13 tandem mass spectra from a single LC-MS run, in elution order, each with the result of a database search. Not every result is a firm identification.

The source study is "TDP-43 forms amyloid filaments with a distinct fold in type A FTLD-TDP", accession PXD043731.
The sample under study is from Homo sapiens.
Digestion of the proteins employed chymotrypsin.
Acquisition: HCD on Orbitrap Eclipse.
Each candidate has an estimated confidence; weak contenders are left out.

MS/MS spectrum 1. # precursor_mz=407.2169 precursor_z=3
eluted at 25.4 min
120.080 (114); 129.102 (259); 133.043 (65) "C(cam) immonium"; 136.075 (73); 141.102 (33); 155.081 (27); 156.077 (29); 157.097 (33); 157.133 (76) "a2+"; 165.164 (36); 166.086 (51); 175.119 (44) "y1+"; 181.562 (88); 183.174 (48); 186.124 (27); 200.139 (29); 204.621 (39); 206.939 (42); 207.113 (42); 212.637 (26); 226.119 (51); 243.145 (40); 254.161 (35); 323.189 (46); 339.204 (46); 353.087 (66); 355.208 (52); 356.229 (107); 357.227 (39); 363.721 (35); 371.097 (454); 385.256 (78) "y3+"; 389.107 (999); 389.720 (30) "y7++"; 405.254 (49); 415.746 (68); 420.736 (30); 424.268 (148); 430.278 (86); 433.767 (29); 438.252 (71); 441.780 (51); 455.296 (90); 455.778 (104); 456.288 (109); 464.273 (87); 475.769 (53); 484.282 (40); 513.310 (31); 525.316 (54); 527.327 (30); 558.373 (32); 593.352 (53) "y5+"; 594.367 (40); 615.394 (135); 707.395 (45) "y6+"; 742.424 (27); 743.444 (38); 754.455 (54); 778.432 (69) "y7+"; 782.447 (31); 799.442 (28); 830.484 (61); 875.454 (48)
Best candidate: ALC(+57.02)PANHAPLR
Confidence: strong
Could also be: none
Molecular formula: C52H86N18O14S
Precursor error: -0.2 ppm
Explained intensity: 9%
Bond coverage: 5 of 10
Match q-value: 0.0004
Organism: Homo sapiens
Residues whose order the peaks leave open: A1-P4, H7-A8, P9-L10

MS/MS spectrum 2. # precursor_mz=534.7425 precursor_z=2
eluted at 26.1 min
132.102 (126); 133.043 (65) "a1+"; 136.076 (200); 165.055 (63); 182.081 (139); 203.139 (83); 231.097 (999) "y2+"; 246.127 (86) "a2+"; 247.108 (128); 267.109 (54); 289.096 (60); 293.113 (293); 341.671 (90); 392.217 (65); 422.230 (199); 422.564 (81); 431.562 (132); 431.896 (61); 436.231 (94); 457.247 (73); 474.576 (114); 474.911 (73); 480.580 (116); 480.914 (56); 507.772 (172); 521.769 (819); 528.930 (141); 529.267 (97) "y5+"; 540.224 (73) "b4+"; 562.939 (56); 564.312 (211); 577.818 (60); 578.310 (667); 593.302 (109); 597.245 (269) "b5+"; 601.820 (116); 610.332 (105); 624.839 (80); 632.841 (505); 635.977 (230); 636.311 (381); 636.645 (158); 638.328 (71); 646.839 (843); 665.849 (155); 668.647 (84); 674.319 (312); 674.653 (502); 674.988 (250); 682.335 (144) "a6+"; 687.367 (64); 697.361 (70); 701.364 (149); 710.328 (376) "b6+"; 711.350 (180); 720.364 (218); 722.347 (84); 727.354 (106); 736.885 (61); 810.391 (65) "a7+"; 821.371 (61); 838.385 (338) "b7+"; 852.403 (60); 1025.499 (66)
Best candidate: C(+57.02)LEHGIQPD
Confidence: strong
Could also be: none
Molecular formula: C44H69N13O16S
Precursor error: -0.1 ppm
Explained intensity: 21%
Bond coverage: 4 of 8
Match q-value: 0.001
Residues whose order the peaks leave open: C1-H4, P8-D9

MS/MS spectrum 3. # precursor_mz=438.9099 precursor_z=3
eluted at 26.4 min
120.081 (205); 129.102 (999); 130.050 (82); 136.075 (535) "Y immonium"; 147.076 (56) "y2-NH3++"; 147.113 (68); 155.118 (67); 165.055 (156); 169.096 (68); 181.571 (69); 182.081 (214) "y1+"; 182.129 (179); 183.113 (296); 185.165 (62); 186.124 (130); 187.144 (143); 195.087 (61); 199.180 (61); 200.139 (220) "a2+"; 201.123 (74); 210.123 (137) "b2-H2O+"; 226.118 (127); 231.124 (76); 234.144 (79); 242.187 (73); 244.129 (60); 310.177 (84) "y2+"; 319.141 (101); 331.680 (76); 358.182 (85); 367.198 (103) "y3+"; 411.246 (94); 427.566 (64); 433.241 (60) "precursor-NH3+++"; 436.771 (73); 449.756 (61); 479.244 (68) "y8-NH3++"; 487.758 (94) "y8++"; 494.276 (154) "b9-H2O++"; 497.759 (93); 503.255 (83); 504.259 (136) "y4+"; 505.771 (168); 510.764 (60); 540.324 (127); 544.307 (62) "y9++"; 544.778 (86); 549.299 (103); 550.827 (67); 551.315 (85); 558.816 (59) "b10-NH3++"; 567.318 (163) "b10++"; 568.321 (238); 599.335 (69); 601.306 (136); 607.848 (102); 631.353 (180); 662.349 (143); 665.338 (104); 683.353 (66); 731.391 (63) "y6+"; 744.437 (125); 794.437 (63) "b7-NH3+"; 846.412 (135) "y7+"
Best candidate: QVLKDLNHGKY
Confidence: very strong
Could also be: none
Molecular formula: C59H95N17O17
Precursor error: -1.0 ppm
Explained intensity: 30%
Bond coverage: 8 of 10
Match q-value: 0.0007
Organism: Homo sapiens
Residues whose order the peaks leave open: Q1-V2, L6-N7

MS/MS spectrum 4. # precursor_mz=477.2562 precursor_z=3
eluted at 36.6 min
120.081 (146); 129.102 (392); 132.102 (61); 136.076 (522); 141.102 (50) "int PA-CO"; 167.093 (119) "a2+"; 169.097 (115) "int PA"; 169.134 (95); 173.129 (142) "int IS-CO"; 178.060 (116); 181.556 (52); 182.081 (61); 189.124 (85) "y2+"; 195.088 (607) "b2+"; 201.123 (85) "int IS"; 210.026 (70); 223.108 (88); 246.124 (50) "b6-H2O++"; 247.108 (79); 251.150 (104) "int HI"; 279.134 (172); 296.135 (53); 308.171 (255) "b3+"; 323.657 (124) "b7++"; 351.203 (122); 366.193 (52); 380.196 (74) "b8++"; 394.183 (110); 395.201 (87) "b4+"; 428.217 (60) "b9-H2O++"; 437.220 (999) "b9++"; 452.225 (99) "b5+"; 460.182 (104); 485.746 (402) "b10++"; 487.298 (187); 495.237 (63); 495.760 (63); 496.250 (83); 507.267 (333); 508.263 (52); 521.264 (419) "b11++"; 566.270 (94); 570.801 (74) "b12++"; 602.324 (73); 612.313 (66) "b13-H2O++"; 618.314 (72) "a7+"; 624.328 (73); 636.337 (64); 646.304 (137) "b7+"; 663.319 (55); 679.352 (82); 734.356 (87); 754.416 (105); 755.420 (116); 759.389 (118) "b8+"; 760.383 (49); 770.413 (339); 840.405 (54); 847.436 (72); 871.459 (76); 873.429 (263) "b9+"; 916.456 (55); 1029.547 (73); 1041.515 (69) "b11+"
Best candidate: GHISGGHINPAVTVA
Confidence: very strong
Could also be: none
Molecular formula: C62H100N20O19
Precursor error: -0.4 ppm
Explained intensity: 51%
Bond coverage: 11 of 14
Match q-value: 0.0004
Organism: Homo sapiens
Residues whose order the peaks leave open: G1-H2, G6-H7, V14-A15

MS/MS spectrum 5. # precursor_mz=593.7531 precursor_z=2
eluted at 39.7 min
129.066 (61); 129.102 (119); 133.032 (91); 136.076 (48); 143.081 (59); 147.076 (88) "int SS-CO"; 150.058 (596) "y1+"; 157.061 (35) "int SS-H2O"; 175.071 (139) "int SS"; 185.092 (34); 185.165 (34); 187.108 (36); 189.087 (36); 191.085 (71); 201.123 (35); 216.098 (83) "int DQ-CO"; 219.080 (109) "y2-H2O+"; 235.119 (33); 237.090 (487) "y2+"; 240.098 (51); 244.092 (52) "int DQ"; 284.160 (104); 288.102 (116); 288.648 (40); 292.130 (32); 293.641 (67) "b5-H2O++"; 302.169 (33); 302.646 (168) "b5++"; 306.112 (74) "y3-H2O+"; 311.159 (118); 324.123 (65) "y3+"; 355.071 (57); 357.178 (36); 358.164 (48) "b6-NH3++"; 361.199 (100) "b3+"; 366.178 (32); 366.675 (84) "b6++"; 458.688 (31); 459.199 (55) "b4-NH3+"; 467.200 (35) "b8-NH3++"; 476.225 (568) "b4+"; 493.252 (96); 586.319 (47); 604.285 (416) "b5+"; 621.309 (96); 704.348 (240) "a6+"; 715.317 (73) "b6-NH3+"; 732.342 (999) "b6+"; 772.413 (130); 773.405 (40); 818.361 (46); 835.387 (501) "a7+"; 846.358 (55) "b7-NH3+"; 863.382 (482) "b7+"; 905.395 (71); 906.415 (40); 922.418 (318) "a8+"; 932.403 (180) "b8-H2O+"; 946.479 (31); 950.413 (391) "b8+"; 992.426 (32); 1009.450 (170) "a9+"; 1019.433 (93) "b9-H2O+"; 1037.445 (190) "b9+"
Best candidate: RGFDQQMSSM
Confidence: very strong
Could also be: none
Molecular formula: C47H75N15O17S2
Precursor error: +0.8 ppm
Explained intensity: 78%
Bond coverage: 7 of 9
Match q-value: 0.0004
Organism: Homo sapiens
Residues whose order the peaks leave open: R1-F3

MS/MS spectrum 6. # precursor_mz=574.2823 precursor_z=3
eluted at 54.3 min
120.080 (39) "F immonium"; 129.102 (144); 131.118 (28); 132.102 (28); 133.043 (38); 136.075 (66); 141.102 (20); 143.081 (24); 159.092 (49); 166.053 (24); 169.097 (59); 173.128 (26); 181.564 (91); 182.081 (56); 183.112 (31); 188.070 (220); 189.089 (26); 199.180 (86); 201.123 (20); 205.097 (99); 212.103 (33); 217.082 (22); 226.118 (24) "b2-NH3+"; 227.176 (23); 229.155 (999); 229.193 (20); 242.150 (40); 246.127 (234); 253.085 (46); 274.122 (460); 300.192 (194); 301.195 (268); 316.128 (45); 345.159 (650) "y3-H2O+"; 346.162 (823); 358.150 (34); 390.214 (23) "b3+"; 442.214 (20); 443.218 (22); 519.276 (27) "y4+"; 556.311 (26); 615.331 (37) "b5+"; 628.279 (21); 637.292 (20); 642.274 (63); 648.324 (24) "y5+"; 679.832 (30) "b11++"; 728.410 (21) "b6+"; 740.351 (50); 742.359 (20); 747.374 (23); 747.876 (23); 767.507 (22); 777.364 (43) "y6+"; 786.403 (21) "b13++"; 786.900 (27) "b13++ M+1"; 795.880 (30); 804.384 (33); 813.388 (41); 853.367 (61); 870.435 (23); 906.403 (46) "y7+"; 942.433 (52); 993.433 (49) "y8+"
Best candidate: KNFPQLSEEERVNM
Confidence: strong
Could also be: none
Molecular formula: C73H117N21O25S
Precursor error: +0.0 ppm
Explained intensity: 18%
Bond coverage: 9 of 13
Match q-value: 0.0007
Organism: Homo sapiens
Residues whose order the peaks leave open: K1-F3, P4-Q5, V12-N13

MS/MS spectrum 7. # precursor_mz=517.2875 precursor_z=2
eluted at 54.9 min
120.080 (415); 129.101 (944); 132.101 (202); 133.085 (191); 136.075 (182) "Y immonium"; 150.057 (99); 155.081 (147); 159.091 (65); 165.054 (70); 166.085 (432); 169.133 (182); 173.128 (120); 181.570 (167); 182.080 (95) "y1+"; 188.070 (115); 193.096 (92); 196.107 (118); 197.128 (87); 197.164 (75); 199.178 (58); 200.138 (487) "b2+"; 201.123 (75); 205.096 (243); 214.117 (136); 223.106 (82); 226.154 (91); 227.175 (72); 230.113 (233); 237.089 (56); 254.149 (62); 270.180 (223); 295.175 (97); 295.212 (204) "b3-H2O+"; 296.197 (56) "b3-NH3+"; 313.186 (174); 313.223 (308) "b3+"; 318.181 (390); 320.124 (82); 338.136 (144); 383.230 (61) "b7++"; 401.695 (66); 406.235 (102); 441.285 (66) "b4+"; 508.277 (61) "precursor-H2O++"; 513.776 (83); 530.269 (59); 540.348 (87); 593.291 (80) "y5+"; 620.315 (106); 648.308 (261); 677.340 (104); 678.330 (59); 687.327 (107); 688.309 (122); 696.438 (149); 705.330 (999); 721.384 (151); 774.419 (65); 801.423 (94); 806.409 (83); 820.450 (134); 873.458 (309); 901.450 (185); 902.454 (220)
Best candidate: KAIQLNPSY
Confidence: weak
Could also be: none

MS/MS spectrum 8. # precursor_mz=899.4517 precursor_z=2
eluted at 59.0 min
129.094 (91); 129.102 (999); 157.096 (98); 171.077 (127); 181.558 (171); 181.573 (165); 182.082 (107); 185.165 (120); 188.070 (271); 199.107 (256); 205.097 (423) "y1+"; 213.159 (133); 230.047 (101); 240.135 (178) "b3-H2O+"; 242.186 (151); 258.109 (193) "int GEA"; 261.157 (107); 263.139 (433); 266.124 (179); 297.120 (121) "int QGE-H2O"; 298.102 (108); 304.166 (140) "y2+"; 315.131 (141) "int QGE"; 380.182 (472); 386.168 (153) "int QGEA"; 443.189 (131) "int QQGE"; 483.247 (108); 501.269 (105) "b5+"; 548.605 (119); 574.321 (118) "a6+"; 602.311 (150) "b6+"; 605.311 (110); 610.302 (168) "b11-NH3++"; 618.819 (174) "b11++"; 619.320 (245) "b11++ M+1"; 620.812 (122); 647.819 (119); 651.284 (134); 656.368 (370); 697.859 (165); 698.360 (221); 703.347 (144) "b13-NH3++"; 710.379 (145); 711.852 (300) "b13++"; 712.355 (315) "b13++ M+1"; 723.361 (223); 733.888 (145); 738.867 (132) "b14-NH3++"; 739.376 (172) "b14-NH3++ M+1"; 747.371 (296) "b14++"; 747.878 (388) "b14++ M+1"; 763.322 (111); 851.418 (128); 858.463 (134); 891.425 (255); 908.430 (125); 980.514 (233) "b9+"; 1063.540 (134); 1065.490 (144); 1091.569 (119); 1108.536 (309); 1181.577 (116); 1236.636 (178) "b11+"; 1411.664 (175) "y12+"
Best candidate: GSLKDTIQHQQGEAVW isolated at M+1
Confidence: very strong
Could also be: none
Molecular formula: C78H121N23O26
Explained intensity: 38%
Bond coverage: 8 of 15
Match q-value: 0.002
Organism: Homo sapiens
Residues whose order the peaks leave open: G1-K4, I7-H9, G12-E13

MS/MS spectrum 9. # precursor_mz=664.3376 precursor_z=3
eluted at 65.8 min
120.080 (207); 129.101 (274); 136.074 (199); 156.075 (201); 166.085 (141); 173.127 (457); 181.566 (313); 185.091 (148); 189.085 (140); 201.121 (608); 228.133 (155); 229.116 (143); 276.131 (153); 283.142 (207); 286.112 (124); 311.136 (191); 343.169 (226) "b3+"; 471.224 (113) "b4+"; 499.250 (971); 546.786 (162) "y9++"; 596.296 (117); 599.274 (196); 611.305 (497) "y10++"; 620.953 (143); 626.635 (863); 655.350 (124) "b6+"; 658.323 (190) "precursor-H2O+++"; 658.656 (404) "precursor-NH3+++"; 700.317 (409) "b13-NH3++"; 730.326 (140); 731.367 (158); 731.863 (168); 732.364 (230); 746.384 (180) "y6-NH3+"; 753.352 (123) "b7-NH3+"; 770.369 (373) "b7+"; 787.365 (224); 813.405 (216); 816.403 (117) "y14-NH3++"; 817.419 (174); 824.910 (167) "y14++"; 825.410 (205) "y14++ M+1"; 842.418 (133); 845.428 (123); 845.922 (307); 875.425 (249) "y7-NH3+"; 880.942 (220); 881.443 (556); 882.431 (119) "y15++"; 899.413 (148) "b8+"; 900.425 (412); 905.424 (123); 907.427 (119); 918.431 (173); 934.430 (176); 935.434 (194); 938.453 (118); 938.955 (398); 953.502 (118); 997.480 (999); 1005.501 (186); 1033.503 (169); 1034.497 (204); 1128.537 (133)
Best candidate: RADQLADESLESTRRML
Confidence: strong
Could also be: none
Molecular formula: C80H139N27O30S
Precursor error: +0.4 ppm
Explained intensity: 24%
Bond coverage: 6 of 16
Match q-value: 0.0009
Organism: Homo sapiens
Residues whose order the peaks leave open: R1-A2, L5-A6, S9-L17

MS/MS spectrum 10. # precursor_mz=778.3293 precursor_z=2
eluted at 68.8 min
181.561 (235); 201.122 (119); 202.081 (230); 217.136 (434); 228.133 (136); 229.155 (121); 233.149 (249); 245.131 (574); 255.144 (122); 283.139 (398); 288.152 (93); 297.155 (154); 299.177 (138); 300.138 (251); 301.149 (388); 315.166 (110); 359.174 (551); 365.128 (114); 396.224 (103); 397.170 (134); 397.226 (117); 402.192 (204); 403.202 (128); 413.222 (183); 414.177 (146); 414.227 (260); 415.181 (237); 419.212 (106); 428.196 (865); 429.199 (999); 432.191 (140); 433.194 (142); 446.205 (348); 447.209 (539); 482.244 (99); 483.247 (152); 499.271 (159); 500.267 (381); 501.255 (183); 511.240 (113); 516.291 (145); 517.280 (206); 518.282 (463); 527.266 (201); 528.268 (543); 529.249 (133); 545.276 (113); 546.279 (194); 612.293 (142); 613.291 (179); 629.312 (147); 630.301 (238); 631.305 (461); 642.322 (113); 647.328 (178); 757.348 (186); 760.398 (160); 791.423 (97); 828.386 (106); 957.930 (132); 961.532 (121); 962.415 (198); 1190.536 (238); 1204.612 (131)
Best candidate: no confident match

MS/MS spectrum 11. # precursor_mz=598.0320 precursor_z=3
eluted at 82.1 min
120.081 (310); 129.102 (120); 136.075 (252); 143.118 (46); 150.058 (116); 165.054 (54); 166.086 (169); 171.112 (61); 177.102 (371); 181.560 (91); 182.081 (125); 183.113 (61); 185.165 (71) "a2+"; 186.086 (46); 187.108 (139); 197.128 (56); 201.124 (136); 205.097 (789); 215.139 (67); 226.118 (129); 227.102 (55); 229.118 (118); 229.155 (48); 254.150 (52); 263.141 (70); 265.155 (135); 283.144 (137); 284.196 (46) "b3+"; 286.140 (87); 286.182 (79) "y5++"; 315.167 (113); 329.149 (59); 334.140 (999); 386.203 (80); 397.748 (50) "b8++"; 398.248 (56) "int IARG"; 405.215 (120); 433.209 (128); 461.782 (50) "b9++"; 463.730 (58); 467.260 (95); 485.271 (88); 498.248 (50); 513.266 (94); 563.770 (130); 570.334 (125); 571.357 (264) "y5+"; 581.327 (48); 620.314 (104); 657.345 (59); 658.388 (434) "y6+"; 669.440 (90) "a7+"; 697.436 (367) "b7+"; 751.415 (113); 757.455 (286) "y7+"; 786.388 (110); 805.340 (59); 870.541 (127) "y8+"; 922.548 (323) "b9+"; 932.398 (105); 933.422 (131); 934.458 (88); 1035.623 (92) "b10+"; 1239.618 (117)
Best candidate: VIARGSLPQLVSPIVSR
Confidence: strong
Could also be: none
Molecular formula: C80H142N24O22
Precursor error: +0.6 ppm
Explained intensity: 25%
Bond coverage: 7 of 16
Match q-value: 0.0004
Organism: Homo sapiens
Residues whose order the peaks leave open: V1-A3, R4-L7, P13-R17

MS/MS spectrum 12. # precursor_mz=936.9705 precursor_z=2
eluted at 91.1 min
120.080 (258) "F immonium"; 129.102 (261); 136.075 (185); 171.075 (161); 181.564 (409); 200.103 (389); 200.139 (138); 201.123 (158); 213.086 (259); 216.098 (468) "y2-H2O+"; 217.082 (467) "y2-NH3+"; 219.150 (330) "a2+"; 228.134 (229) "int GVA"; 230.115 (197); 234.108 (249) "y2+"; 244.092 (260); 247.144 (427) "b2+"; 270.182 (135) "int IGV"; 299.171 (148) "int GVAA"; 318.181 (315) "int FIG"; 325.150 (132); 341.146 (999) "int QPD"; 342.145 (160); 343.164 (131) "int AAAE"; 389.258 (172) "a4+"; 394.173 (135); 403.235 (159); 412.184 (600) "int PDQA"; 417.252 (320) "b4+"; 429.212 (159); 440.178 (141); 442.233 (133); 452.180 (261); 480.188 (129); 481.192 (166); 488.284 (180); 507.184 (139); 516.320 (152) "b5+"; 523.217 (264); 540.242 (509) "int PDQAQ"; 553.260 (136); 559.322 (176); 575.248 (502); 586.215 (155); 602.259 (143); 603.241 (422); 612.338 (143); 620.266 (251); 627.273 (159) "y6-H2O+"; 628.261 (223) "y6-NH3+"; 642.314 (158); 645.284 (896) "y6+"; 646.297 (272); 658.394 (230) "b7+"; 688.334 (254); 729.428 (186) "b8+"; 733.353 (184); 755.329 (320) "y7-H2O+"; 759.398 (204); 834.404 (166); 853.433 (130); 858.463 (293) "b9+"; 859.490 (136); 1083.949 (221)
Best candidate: VFIGVAAAELEQPDQAQS
Confidence: strong
Could also be: none
Molecular formula: C82H129N21O29
Precursor error: -0.0 ppm
Explained intensity: 50%
Bond coverage: 8 of 17
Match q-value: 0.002
Organism: Homo sapiens
Residues whose order the peaks leave open: V1-F2, I3-G4, L10-Q12, P13-A16, Q17-S18

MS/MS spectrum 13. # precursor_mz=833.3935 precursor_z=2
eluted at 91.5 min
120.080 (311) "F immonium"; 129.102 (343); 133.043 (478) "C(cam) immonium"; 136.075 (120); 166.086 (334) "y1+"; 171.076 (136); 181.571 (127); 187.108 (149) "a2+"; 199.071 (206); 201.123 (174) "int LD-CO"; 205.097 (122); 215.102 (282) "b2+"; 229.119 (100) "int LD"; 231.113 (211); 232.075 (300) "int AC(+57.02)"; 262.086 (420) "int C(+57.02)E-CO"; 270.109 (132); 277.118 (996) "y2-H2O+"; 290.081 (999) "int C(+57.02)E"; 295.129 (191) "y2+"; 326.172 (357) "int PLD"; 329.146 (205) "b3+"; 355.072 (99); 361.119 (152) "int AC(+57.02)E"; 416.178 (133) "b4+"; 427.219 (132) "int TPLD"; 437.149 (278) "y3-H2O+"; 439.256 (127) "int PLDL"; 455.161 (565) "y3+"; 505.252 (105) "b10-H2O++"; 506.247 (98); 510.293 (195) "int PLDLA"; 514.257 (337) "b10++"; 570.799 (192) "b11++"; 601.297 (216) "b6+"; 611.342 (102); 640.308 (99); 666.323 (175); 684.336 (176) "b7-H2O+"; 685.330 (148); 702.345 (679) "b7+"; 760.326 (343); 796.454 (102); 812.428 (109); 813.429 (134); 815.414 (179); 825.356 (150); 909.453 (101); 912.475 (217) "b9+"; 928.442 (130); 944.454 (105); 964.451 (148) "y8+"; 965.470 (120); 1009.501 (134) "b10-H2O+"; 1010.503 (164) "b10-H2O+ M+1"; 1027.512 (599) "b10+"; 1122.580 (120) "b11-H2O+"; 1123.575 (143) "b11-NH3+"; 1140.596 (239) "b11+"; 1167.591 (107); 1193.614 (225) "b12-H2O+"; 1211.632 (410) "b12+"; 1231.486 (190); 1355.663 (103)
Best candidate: VDNSGKTPLDLAC(+57.02)EF
Confidence: very strong
Could also be: none
Molecular formula: C71H112N18O26S
Precursor error: +0.5 ppm
Explained intensity: 73%
Bond coverage: 11 of 14
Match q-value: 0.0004
Organism: Homo sapiens
Residues whose order the peaks leave open: V1-D2, G5-K6, P8-L9